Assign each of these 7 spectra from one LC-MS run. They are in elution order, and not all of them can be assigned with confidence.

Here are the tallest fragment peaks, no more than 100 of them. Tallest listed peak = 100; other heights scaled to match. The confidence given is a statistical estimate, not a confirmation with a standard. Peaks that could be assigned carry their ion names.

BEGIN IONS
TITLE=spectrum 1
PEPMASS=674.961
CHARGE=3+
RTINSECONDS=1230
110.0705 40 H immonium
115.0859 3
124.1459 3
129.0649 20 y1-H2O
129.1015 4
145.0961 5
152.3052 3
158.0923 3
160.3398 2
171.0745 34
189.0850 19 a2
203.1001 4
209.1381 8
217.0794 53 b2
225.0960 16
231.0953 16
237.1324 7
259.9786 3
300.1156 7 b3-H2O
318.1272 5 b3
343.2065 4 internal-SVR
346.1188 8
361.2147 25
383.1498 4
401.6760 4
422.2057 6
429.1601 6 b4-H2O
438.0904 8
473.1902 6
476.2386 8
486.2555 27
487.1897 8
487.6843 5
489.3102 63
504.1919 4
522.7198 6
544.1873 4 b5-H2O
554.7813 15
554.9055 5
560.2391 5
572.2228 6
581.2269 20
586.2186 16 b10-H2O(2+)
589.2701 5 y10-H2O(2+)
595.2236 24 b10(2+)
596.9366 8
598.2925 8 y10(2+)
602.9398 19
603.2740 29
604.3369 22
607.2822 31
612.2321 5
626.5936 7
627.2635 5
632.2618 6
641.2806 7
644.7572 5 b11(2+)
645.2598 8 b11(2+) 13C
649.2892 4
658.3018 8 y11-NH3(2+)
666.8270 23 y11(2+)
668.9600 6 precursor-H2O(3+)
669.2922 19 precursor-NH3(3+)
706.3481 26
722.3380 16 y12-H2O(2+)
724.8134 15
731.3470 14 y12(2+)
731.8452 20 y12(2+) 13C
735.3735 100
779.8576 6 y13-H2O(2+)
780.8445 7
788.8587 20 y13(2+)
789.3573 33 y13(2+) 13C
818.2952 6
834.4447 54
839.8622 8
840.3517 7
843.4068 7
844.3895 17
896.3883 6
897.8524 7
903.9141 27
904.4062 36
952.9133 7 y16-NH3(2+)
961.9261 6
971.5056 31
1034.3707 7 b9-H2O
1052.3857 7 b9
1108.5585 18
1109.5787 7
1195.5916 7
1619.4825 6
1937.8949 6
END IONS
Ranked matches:
1. TDTEDEHSHHVMDSVRQ | high, 99%
Mods: none; Formula: C80H123N27O33S; Protein: Tetratricopeptide repeat protein 5 (TTC5, Q8N0Z6); Measured neutral mass: 2021.861 Da

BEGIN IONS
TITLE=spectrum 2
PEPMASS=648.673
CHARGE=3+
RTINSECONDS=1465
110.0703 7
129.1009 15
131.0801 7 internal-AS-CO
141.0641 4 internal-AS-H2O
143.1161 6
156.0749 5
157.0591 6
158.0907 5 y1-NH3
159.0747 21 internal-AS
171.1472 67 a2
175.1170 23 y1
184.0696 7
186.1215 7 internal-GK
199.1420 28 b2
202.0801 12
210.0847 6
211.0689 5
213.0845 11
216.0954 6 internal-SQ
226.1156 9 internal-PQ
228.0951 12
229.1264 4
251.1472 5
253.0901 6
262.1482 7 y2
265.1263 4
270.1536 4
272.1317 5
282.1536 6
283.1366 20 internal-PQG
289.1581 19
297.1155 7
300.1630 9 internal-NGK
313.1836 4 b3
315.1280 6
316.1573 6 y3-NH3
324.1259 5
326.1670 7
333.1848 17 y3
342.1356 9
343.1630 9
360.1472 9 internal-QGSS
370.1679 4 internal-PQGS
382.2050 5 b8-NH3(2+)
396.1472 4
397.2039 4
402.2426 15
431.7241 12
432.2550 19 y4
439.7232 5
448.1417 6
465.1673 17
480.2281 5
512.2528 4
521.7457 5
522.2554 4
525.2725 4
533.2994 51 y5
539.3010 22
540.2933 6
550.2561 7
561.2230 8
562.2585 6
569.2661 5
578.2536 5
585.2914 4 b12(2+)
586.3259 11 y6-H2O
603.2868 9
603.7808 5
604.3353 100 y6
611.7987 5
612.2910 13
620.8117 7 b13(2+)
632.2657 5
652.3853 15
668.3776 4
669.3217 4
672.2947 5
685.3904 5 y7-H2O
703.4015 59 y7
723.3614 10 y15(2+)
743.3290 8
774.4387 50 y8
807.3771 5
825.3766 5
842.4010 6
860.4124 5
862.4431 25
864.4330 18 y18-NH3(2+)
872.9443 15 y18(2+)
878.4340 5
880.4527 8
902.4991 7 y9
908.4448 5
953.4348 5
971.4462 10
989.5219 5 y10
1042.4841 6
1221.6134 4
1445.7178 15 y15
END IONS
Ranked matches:
1. VVNGKPQGSSSQAVATVASR isolated at M+1 | fairly high, 90%
Mods: none; Formula: C80H139N27O29; Protein: Tetratricopeptide repeat protein 5 (TTC5, Q8N0Z6); Measured neutral mass: 1942.997 Da (M+1 peak)

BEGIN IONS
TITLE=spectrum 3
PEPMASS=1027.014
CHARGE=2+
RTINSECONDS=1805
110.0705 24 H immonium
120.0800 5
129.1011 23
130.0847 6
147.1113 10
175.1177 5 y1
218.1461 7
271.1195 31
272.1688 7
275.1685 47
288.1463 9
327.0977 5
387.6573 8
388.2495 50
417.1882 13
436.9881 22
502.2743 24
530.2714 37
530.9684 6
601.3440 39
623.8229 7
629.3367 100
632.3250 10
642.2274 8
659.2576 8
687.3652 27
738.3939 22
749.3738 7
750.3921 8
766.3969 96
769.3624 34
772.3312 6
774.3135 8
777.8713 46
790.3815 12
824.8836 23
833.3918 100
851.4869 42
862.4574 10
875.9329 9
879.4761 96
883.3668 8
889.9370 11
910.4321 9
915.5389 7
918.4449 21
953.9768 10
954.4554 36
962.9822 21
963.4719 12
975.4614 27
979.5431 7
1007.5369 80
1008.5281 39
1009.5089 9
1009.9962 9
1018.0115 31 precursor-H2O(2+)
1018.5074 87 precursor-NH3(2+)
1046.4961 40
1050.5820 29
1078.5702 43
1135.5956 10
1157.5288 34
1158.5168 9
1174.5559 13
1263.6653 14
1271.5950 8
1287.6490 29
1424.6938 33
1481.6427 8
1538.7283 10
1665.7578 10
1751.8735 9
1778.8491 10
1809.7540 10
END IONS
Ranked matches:
1. LC(+57.02)LQN(+0.98)HLNPSHHALEIR | low, 40%
2. LC(+57.02)LQ(+0.98)NHLNPSHHALEIR | very low, 15%
3. something unlisted | low, 45%
The fragments leave the site open.
Measured neutral mass: 2052.013 Da

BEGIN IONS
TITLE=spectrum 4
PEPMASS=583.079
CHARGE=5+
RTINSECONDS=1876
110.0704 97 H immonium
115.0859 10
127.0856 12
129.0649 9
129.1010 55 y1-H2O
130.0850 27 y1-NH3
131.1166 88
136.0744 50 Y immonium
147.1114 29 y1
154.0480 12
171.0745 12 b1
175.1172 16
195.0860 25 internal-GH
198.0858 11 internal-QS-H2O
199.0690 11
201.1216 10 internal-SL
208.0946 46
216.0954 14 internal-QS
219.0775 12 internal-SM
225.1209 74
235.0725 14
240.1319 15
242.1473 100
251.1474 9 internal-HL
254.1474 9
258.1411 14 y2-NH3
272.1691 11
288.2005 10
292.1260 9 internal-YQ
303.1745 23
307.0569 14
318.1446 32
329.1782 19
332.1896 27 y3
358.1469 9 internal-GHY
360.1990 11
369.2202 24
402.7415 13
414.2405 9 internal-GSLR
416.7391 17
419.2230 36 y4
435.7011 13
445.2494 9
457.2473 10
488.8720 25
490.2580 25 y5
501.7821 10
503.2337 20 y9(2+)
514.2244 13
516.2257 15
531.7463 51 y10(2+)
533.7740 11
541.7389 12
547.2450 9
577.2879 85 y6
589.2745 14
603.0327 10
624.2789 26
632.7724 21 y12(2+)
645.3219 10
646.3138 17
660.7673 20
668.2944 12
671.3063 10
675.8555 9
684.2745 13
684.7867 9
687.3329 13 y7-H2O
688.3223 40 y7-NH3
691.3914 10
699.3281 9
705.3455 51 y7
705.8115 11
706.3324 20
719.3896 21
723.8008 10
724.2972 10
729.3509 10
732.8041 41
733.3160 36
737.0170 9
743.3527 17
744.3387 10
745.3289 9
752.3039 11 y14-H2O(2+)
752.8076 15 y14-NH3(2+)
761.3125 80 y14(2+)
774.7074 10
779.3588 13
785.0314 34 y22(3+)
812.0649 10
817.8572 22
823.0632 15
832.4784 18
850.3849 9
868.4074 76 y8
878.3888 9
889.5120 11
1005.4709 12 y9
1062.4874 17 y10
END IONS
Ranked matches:
1. (+42.01)-QSMLGSLRPAHLGPC(+57.02)SDGHYQSASGQK | high, 98%
Mods: acetylation on the N-terminus and carbamidomethylation on C15; Formula: C121H191N39O41S2; Protein: Tetratricopeptide repeat protein 5 (TTC5, Q8N0Z6); Measured neutral mass: 2910.359 Da

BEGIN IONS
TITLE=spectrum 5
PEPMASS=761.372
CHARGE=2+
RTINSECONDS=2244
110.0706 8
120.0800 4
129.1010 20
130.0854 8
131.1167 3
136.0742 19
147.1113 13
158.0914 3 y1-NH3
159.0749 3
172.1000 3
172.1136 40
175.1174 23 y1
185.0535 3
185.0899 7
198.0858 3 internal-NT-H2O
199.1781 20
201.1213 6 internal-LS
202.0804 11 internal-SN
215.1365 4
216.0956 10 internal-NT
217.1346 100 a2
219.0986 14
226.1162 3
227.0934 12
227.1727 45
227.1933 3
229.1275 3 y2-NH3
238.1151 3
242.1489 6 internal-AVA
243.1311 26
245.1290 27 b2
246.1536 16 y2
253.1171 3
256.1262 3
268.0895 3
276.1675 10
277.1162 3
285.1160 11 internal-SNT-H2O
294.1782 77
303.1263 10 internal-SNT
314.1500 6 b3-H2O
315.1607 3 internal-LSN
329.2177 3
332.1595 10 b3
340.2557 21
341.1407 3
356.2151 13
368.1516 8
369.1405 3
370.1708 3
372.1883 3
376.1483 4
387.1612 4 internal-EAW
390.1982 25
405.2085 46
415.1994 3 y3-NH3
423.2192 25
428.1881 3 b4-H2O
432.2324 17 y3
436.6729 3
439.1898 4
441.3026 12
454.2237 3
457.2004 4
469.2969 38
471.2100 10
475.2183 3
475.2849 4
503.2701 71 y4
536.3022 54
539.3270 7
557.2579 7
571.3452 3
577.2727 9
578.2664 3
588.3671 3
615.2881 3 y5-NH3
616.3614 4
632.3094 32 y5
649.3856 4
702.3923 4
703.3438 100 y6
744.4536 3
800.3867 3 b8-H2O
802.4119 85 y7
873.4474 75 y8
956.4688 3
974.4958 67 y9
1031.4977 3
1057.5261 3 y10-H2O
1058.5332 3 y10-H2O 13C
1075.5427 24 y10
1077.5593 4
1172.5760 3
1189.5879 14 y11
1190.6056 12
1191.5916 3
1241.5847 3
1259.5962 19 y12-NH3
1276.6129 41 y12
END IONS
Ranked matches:
1. MLSNTTAVAEAWAR isolated at M+1 | fairly high, 90%
Mods: none; Formula: C65H105N19O21S; Protein: Tubulin alpha-1C chain (TUBA1C, Q9BQE3); Measured neutral mass: 1520.729 Da (M+1 peak)

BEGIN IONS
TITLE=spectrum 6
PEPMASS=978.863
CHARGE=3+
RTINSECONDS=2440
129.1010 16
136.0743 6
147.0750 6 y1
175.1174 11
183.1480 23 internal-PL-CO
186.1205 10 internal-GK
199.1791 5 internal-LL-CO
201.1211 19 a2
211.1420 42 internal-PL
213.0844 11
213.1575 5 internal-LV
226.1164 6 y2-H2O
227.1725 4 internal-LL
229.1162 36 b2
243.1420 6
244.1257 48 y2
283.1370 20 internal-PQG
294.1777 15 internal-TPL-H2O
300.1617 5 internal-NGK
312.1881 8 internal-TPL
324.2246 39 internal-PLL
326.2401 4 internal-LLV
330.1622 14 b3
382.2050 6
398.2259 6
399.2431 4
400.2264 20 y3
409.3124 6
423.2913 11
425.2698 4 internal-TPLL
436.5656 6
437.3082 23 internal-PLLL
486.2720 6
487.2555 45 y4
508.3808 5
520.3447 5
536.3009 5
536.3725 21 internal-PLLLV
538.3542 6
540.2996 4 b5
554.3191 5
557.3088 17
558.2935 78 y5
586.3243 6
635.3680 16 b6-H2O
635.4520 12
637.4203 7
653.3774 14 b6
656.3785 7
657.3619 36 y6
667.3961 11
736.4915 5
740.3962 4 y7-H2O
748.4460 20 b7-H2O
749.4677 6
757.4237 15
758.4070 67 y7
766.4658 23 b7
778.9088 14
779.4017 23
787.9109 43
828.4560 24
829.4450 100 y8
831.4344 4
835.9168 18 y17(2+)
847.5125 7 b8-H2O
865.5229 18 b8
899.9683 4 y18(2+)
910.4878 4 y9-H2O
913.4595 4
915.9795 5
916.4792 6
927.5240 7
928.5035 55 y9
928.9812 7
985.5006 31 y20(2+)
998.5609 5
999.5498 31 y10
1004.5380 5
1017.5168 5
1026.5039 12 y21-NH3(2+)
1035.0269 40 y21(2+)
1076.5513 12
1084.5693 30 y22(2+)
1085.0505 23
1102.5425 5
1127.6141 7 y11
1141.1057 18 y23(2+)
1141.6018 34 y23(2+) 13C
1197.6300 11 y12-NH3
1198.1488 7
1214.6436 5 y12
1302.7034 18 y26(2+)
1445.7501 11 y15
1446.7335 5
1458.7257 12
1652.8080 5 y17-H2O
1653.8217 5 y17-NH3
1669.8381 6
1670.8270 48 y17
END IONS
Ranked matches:
1. VETPLLLVVNGKPQGSSSQAVATVASRPQ isolated at M+1 | fairly high, 90%
Mods: none; Formula: C127H217N37O42; Protein: Tetratricopeptide repeat protein 5 (TTC5, Q8N0Z6); Measured neutral mass: 2933.567 Da (M+1 peak)

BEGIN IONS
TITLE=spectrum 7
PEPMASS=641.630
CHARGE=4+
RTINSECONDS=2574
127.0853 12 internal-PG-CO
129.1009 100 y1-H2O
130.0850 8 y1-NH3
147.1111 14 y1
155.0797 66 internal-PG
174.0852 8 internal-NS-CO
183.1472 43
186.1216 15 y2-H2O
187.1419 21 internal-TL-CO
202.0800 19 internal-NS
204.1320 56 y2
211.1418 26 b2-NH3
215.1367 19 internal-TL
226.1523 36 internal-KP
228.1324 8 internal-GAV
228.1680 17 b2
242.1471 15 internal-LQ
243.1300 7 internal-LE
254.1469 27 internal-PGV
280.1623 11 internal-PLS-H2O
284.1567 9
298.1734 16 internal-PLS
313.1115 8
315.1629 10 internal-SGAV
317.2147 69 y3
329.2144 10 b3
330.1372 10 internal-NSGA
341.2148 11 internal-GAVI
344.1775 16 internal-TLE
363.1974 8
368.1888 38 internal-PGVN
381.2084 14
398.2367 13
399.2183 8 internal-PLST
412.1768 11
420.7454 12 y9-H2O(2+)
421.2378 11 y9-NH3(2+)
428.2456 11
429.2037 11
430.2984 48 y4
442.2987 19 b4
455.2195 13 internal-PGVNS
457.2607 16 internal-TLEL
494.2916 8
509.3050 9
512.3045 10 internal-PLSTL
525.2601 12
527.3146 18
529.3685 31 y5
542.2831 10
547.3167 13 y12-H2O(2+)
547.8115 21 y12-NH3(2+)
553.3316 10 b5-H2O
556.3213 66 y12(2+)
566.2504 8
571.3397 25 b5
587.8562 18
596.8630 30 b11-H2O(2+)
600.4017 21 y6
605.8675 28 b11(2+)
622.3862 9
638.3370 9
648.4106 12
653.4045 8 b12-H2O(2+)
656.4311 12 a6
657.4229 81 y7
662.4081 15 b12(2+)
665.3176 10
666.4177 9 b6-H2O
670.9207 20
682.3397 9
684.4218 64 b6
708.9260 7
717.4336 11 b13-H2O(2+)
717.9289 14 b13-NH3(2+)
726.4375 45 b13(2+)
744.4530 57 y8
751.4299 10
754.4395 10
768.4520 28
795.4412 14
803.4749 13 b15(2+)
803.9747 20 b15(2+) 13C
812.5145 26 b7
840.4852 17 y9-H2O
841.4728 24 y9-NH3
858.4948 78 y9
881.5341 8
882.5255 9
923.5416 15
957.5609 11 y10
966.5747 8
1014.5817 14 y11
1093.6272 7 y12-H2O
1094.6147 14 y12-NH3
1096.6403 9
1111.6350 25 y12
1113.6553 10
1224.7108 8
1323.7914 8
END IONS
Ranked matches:
1. KVTLELKPLSTLQPGVNSGAVILGK isolated at M+1 | fairly high, 90%
Mods: none; Formula: C116H204N30O34; Protein: Tetratricopeptide repeat protein 5 (TTC5, Q8N0Z6); Measured neutral mass: 2562.491 Da (M+1 peak)

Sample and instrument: Organism(s): Homo sapiens. How were the ions fragmented? By HCD.